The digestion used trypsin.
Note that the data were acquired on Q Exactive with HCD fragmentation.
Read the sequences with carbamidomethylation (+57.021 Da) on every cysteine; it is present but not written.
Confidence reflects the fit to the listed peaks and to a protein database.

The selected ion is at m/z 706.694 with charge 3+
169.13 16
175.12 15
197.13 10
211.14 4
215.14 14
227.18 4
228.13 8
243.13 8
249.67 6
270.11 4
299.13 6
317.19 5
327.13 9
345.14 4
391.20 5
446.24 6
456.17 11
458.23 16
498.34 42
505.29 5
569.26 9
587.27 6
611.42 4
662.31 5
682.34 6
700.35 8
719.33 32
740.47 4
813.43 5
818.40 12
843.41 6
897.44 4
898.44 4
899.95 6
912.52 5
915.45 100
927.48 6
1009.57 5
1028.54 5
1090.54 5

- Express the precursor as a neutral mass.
  That works out to 2117.060 Da: (m/z − 1.00728) × 3.

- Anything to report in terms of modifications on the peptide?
  No.

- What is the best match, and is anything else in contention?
  ESGAEILLNYLPVGSEEAAR
Confidence: high

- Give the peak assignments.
  175.12 [y1]; 317.19 [y3]; 446.24 [y4]; 662.31 [y6]; 719.33 [y7]; 818.40 [y8]; 915.45 [y9]; 458.23 [y9^2]; 1028.54 [y10]; 345.14 [b4]; 587.27 [b6]; 700.35 [b7]; 813.43 [b8]; 927.48 [b9]; 1090.54 [b10]; 897.44 [y9-H2O]; 327.13 [b4-H2O]; 456.17 [b5-H2O]; 569.26 [b6-H2O]; 682.34 [b7-H2O]; 169.13 [internal-PV-CO]; 197.13 [internal-PV]; 211.14 [internal-LP]; 215.14 [internal-EI-CO]; 227.18 [internal-IL]; 228.13 [internal-LN]; 243.13 [internal-EI]; 391.20 [internal-LNY]; 898.44 [y9-H2O+i]